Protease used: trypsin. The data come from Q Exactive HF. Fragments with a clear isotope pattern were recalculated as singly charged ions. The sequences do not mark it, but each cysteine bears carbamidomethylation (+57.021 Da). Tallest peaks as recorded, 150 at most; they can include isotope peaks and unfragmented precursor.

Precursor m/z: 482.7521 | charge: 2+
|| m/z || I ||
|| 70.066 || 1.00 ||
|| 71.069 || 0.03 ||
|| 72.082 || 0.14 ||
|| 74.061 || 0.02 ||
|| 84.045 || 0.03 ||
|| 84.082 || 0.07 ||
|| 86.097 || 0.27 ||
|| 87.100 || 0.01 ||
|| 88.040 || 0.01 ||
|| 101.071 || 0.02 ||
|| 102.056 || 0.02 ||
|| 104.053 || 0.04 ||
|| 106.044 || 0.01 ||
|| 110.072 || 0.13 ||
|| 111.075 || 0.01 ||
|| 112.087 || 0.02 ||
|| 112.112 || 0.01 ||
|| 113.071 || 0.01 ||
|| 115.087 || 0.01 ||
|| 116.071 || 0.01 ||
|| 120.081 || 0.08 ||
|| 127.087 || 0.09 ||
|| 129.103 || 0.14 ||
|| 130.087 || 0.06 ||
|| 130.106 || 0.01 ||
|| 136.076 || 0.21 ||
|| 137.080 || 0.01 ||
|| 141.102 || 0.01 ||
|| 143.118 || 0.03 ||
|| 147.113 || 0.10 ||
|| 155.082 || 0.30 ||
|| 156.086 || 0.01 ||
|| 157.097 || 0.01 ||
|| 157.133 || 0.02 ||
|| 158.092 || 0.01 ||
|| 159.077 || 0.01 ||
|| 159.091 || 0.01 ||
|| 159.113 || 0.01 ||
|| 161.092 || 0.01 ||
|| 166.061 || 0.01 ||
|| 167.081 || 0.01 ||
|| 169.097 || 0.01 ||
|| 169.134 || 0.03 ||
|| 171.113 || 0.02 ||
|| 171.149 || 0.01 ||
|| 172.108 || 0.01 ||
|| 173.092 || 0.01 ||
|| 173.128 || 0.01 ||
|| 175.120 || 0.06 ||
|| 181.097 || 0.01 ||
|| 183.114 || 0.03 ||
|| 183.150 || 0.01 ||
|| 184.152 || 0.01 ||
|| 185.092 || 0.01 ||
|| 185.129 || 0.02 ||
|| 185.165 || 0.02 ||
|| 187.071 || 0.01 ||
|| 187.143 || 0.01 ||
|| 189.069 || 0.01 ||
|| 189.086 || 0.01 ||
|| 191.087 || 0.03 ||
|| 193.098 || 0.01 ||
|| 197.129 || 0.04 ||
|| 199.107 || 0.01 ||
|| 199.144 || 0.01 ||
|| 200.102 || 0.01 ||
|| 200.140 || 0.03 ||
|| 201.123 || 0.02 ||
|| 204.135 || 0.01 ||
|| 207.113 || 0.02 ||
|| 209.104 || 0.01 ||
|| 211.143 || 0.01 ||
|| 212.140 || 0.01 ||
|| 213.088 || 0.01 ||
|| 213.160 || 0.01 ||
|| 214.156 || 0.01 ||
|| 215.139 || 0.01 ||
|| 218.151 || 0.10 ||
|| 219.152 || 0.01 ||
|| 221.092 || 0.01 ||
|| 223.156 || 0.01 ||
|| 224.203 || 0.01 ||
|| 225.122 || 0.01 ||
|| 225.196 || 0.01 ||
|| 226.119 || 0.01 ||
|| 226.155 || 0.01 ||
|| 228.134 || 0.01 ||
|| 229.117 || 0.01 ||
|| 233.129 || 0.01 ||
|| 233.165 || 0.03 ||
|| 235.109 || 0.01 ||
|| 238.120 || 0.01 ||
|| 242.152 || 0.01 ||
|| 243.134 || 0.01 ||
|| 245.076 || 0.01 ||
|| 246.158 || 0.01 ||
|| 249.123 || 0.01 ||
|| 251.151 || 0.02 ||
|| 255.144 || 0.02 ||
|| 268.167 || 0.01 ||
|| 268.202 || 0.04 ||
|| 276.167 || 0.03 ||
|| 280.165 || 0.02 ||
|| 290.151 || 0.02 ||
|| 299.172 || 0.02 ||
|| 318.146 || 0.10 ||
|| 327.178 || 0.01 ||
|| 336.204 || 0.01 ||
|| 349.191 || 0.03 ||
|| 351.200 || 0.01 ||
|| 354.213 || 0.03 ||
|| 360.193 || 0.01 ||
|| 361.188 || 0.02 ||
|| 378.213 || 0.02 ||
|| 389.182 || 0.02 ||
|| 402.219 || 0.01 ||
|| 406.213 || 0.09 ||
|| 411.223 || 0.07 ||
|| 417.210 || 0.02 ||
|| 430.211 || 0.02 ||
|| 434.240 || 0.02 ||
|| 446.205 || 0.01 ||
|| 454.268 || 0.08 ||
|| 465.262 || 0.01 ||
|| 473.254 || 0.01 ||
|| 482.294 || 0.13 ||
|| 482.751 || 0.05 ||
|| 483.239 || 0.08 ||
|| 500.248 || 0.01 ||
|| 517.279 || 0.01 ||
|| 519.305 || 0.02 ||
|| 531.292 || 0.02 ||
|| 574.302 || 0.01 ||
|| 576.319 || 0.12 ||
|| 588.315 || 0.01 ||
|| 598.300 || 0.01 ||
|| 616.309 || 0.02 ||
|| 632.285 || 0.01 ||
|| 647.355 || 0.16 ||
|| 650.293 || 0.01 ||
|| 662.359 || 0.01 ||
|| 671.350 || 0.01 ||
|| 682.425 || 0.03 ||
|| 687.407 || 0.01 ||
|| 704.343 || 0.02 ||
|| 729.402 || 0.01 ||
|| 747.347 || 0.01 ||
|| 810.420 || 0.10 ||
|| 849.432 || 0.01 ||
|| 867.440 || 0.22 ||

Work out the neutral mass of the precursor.
First m/z − 1.00728, then × 2: 963.490 Da.

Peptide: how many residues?
10 amino acid residues.

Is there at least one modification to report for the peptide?
No, nothing to report.

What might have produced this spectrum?
PGYAGLGMAK - 90%

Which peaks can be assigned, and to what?
* 70.066 = imm(P)
* 71.069 = imm(P) isotope
* 84.082 = imm(K-NH3)
* 86.097 = imm(L/I)
* 87.100 = imm(L/I) isotope
* 104.053 = imm(M)
* 127.087 = a2
* 129.103 = y1-H2O
* 130.087 = y1-NH3
* 130.106 = y1-H2O isotope
* 136.076 = imm(Y)
* 137.080 = imm(Y) isotope
* 143.118 = internal GL-CO
* 147.113 = y1
* 155.082 = b2
* 156.086 = b2 isotope
* 171.113 = internal GL
* 189.069 = internal GM
* 193.098 = internal GY-CO
* 200.140 = y2-H2O
* 201.123 = y2-NH3
* 207.113 = internal YA-CO
* 218.151 = y2
* 219.152 = y2 isotope
* 221.092 = internal GY
* 228.134 = internal GLG
* 235.109 = internal YA
* 242.152 = internal AGL
* 290.151 = a3
* 299.172 = internal AGLG
* 318.146 = b3
* 349.191 = y3
* 361.188 = a4
* 389.182 = b4
* 406.213 = y4
* 446.205 = b5
* 482.751 = parent++
* 576.319 = y6
* 588.315 = a7
* 598.300 = b7-H2O
* 616.309 = b7
* 647.355 = y7
* 747.347 = b8
* 810.420 = y8
* 867.440 = y9

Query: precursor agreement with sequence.
theoretical_mz=482.7497; error=+5.0 ppm.

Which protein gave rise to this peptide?
Enoyl-[acyl-carrier-protein] reductase (NADPH) FabL (fabL1, A0ABY3YTR7), residues 156 to 165.

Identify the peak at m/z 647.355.
You are looking at y7 at m/z 647.355, which corresponds to the last 7 residues (AGLGMAK), charge 1+.